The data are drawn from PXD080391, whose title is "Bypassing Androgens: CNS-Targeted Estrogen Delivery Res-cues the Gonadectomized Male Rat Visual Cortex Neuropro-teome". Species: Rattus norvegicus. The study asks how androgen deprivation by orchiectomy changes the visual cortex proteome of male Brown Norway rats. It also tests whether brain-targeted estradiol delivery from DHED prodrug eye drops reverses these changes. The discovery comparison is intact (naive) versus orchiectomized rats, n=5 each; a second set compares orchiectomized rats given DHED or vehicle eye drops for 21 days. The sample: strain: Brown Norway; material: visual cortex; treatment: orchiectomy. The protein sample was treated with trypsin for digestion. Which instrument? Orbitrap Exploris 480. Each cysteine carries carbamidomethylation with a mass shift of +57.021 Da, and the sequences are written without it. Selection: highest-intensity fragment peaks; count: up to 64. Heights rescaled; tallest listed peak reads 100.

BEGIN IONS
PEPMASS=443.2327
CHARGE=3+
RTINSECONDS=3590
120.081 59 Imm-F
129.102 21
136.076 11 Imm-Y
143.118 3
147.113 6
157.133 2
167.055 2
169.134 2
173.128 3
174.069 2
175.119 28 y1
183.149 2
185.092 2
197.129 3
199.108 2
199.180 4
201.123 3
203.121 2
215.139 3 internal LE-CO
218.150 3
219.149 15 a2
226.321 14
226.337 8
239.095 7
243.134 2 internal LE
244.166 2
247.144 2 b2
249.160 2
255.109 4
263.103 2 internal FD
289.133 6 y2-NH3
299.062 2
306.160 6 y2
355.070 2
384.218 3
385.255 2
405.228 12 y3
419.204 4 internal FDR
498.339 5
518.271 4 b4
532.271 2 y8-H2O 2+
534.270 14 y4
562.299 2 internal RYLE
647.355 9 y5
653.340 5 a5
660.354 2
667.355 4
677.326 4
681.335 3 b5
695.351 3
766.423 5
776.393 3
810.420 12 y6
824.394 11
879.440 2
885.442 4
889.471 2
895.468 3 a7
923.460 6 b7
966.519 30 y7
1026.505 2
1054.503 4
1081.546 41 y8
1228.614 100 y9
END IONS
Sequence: VFDRYLEVMR (99%)
Mods: none | Molecular formula: C60H94N16O16S | Monoisotopic mass: 1326.6754 Da | Share of listed intensity explained: 71% | Taxon: Rattus norvegicus | Precursor neutral mass: 1326.676 Da | Order not shown by the fragments: none